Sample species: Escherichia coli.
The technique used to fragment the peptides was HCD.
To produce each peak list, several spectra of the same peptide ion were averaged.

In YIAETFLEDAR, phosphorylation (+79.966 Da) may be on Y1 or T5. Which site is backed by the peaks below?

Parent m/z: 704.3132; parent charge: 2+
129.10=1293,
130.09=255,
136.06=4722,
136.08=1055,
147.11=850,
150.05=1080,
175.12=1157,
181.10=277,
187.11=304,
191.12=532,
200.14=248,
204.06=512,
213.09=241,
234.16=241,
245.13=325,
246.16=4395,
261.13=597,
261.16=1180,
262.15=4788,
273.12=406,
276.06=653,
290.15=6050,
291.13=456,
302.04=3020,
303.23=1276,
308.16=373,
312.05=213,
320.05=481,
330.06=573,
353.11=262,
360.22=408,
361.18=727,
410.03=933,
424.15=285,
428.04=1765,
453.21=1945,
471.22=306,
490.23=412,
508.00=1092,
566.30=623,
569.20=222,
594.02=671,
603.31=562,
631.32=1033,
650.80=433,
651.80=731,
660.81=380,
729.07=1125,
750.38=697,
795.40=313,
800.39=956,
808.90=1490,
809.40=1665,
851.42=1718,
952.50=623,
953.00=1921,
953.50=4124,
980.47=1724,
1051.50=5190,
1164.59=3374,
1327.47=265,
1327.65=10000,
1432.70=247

Evidence: y8 at 980.47, y9 at 1051.50 and y10 at 1164.59. Fits Y1. Does not fit T5. Site: Y1. Peptide: Y[Phospho]IAETFLEDAR.

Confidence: very strong
Annotation: imm(Y) (136.08), y1 (175.12), y2 (246.16), y3 (361.18), y4 (490.23), y5 (603.31), y6 (750.38), y7 (851.42), y8 (980.47), y9 (1051.50), y10 (1164.59)